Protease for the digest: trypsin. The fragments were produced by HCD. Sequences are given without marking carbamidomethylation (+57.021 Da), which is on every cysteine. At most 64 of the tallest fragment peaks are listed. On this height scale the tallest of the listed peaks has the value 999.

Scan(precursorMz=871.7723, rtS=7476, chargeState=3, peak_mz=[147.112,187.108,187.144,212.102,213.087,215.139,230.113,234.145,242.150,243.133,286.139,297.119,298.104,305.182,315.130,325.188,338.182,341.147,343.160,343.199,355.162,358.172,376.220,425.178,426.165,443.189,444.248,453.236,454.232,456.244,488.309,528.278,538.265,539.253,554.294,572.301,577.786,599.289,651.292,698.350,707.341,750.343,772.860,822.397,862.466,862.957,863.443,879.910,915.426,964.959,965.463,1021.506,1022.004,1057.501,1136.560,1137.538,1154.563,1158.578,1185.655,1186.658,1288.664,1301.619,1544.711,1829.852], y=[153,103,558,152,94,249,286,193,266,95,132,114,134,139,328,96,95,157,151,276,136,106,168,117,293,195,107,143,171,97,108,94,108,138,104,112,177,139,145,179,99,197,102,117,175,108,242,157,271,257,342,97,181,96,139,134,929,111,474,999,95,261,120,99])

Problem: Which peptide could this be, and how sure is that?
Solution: TLQTQLVADVDQFPGHIVCDAASK
How sure: almost certain

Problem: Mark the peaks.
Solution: 1154.563 is y11+ | 187.144 is a2+ | 965.463 is y18++ 13C | 230.113 is int QT | 343.199 is b3+ | 915.426 is y17++ | 242.150 is int LQ | 1301.619 is y12+ | 964.959 is y18++ | 215.139 is b2+ | 863.443 is y8+ | 750.343 is y7+ | 234.145 is y2+ | 1022.004 is y19++ 13C | 577.786 is y11++ | 376.220 is y4+ | 879.910 is y16++ | 147.112 is y1+ | 212.102 is int QT-H2O | 343.160 is int VDQ | 305.182 is y3+ | 1136.560 is y11-H2O+ | 1137.538 is y11-NH3+ | 286.139 is int VAD | 1544.711 is y14+ | 822.397 is y15++ | 572.301 is b5+ | 444.248 is b4+ | 358.172 is int QTQ | 554.294 is b5-H2O+ | 772.860 is y14++ | 1829.852 is y17+ | 1021.506 is y19++ | 1057.501 is y10+ | 325.188 is b3-H2O+